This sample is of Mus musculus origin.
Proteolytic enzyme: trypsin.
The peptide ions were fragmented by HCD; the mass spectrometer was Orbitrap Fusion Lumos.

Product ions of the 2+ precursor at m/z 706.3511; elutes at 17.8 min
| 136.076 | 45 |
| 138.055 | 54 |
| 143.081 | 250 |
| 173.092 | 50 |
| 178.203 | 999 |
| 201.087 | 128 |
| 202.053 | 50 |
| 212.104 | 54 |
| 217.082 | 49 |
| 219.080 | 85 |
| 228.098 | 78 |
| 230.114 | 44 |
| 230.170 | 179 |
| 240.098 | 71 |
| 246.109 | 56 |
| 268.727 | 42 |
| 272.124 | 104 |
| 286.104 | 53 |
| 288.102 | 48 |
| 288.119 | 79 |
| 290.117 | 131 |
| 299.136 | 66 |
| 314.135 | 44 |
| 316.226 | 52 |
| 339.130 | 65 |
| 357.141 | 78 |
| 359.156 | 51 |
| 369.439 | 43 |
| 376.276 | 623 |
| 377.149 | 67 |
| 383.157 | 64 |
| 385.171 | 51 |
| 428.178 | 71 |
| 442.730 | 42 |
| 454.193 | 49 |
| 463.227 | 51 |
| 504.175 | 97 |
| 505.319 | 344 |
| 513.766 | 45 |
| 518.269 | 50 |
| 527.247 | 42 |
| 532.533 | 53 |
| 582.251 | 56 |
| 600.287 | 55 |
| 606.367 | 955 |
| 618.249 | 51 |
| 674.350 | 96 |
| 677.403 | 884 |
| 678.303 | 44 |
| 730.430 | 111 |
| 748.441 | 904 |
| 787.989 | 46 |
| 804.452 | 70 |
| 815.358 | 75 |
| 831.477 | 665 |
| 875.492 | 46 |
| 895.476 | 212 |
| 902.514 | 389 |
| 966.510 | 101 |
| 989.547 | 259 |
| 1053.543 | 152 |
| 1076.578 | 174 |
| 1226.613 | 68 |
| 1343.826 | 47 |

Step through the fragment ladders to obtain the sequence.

Since the precursor at m/z 706.3511 has charge 2+, its neutral mass is 1410.688 Da.

The y-ion series, read from the C-terminus, with a start of 19.018 (water plus a proton):
y1 376.276: +357.258 = K(+229.16)
y2 505.319: +129.043 = E
y3 606.367: +101.048 = T
y4 677.403: +71.036 = A
y5 748.441: +71.038 = A
y6 895.476: +147.035 = M(+15.99)
y7 966.510: +71.034 = A
y8 1053.543: +87.033 = S
Delta (MH+ - last y): 358.15 = a stretch that the mass alone does not identify

Starting from a proton (1.007), the b series reads from the N-terminus:
b2 143.081: +142.074 = a mass that would fit A + A
b3 272.124: +129.043 = E
b4 359.156: +87.032 = S

These singly charged ions give only part of the sequence: <142.074>ESSAM[Oxidation]AATEK[TMT6plex].

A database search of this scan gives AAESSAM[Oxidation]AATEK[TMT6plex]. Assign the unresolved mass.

Gap 142.074 -> AA (142.074)
Whole peptide: calculated 1410.686 Da, measured 1410.688.

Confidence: confident
Fragment annotation: 143.081 (b2) | 173.092 (int. AT) | 201.087 (int. AE) | 217.082 (int. ES) | 219.080 (int. AM[Oxidation]) | 228.098 (int. SSA-H2O) | 230.170 (whole tag) | 246.109 (int. SSA) | 272.124 (b3) | 288.119 (int. AES) | 290.117 (int. AM[Oxidation]A) | 359.156 (b4) | 376.276 (y1) | 377.149 (int. SAM[Oxidation]A) | 428.178 (b5-H2O) | 505.319 (y2) | 518.269 (y8-H2O^2+) | 606.367 (y3) | 674.350 (precursor-CH4SO^2+) | 677.403 (y4) | 730.430 (y5-H2O) | 748.441 (y5) | 831.477 (y6-CH4SO) | 895.476 (y6) | 902.514 (y7-CH4SO) | 966.510 (y7) | 989.547 (y8-CH4SO) | 1053.543 (y8) | 1076.578 (y9-CH4SO)